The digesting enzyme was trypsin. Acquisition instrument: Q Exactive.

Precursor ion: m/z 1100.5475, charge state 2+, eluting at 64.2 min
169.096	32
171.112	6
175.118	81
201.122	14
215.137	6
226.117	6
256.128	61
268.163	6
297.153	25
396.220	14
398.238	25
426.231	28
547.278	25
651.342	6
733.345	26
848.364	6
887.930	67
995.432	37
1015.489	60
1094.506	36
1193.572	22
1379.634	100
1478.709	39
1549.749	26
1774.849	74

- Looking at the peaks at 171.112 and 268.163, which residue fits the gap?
  The residue matching the gap of 97.051 is proline (P), residue mass 97.053.

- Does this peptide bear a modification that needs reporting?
  No modifications to list.

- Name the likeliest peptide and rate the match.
  GLPASPGAAVGEVVFDADTAAER (0.99)

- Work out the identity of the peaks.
  169.096: internal PA
171.112: b2
175.118: y1
226.117: internal PGA
256.128: internal PAS
268.163: b3
297.153: internal PGAA
396.220: internal PGAAV
398.238: a5
426.231: b5
547.278: y5
651.342: b8
733.345: y7
848.364: y8
887.930: y18++
995.432: y9
1015.489: y21++
1094.506: y10
1193.572: y11
1379.634: y13
1478.709: y14
1549.749: y15
1774.849: y18